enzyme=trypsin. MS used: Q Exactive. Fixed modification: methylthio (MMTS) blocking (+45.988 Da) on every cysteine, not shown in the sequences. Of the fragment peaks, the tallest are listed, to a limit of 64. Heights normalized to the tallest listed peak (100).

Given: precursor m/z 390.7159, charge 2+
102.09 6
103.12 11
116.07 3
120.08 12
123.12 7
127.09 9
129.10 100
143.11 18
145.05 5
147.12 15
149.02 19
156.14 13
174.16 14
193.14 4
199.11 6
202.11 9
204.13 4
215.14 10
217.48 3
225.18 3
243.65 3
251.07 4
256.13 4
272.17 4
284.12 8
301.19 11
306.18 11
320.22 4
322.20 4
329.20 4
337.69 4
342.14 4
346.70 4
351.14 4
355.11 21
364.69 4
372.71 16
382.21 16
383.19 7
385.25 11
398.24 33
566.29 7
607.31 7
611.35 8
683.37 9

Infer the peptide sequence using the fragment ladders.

Precursor m/z = 390.7159, charge = 2+, neutral mass = 779.417 Da.

For the y series, read from the C-terminus and start from water plus a proton (19.018):
y1 147.12: +128.10 = K
y2 204.13: +57.01 = G
y3 301.19: +97.06 = P
y4 398.24: +97.05 = P
y(n) 683.37: +285.13 = tentatively E + R, or V + W, order unknown
How far from the last y ion to MH+? 97.05 = P

For the b series, read from the N-terminus and start from a proton (1.007):
b(n) 284.12: +283.11 = tentatively P + W, order unknown
b(n) 383.19: +99.07 = V

Across the two ladders, b 284.12 to the complement of y 683.37: 186.06 = tentatively A + D, or E + G, order unknown

Putting the steps together: P[186.06]VPPGK. This is not a full sequence.

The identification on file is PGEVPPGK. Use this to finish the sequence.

GE accounts for the 186.06 gap (calc. 186.064).
Calculated mass 779.418 Da; observed 779.417 Da.

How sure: 99%
Annotated peaks: y1-H2O+ = 129.10, y4+ = 398.24, y1+ = 147.12, y3+ = 301.19, a2+ = 127.09, y7+ = 683.37, b3+ = 284.12, b4+ = 383.19, y2+ = 204.13, a3+ = 256.13